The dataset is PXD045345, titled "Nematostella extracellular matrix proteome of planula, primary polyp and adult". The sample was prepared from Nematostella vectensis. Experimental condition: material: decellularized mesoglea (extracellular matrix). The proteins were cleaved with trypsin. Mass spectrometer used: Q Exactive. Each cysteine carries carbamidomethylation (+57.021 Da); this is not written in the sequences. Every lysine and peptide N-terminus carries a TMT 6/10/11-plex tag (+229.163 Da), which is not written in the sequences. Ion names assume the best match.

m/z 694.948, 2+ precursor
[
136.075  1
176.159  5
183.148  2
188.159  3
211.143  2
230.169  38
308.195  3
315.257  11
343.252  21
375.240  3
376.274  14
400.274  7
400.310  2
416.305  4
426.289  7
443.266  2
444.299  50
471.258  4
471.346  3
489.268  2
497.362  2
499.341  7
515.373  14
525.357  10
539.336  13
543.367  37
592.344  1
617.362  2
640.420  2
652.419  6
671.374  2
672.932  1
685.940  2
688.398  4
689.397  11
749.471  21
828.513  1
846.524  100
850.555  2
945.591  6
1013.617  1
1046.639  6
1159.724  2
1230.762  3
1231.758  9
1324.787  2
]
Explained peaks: Imm-Y = 136.08, int(PL-CO) = 183.15, int(PL) = 211.14, intact tag = 230.17, int(PPL) = 308.20, a1+ = 315.26, b1+ = 343.25, y4++ = 375.24, y1+ = 376.27, a2+ = 416.31, b2-H2O+ = 426.29, b2+ = 444.30, int(PPLY) = 471.26, a3+ = 515.37, b3-H2O+ = 525.36, y2+ = 539.34, b3+ = 543.37, b4+ = 640.42, y3+ = 652.42, prec-H2O++ = 685.94, y4+ = 749.47, y5+ = 846.52, b6+ = 850.56, y6+ = 945.59, b7+ = 1013.62, y7+ = 1046.64
Call: LTVPPLYK, probability 99%
PTMs: only the fixed ones
Molecular formula: C62[13C]8H115N11[15N]2O15
Calculated mass: 1387.8845 Da
Share of listed intensity explained: 85%
Species: Nematostella vectensis
Order taken from the database: none